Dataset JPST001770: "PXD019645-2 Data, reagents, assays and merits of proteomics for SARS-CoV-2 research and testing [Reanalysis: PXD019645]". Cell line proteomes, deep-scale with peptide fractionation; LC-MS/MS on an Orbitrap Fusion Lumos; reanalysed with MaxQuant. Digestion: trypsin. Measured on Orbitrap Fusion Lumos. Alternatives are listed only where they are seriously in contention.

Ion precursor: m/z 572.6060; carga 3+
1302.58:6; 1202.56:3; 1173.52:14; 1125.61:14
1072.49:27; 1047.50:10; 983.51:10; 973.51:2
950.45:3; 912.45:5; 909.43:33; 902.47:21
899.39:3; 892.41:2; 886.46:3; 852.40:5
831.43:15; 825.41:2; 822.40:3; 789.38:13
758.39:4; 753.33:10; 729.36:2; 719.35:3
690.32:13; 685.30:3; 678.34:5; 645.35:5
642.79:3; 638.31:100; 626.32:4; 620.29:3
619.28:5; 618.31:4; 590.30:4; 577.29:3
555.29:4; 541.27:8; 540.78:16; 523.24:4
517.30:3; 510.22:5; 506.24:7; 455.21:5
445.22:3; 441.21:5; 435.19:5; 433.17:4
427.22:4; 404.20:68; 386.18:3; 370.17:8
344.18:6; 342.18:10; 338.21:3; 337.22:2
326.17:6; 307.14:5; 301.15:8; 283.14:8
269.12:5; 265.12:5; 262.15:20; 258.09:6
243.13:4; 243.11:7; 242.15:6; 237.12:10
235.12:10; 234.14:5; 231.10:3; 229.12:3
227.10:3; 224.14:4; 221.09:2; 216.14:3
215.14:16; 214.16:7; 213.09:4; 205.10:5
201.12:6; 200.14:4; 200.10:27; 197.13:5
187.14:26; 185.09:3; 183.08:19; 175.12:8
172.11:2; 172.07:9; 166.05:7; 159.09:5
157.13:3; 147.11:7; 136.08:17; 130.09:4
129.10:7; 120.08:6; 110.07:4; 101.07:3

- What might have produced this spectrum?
  AQTLETYGVDPHPC[Carbamidomethyl]K
Match confidence: confident

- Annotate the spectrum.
  101.07 is immonium Q | 110.07 is immonium H | 129.10 is y1-H2O | 130.09 is y1-NH3 | 136.08 is immonium Y | 147.11 is y1 | 172.11 is a2 | 183.08 is b2-NH3 | 185.09 is internal DP-CO | 187.14 is internal TL-CO | 197.13 is internal TL-H2O | 200.10 is b2 | 213.09 is internal DP | 215.14 is internal TL | 221.09 is internal YG | 231.10 is internal ET | 235.12 is internal PH | 237.12 is internal TY-CO | 243.13 is internal LE | 258.09 is internal PC[Carbamidomethyl] | 265.12 is internal TY | 283.14 is b3-H2O | 301.15 is b3 | 307.14 is y2 | 326.17 is internal TLE-H2O | 344.18 is internal TLE | 386.18 is y3-H2O | 404.20 is y3 | 435.19 is internal YGVD | 445.22 is internal TLET | 455.21 is y8²⁺ | 506.24 is y13³⁺ | 523.24 is y4-H2O | 626.32 is b6-H2O | 638.31 is y5 | 642.79 is y11-H2O²⁺ | 753.33 is y6 | 789.38 is b7-H2O | 852.40 is y7 | 892.41 is y8-NH3 | 909.43 is y8 | 1072.49 is y9 | 1173.52 is y10 | 1302.58 is y11